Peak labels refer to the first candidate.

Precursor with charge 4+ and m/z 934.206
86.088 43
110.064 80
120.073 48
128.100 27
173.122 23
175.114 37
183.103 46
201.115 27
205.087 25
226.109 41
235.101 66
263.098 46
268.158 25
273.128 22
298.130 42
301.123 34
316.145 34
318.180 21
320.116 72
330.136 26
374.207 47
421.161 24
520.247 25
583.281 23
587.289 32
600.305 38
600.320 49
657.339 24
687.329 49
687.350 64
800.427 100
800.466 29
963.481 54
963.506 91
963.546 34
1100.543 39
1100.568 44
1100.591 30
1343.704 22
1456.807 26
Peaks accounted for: none made
ID: no peptide assigned
Precursor neutral mass: 3732.795 Da

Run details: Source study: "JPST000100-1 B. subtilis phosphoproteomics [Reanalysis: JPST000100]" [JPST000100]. Source organism: Bacillus subtilis. Sample details: extract: phosphopeptide enrichment. The peptides result from digestion with trypsin. The data come from TripleTOF 5600.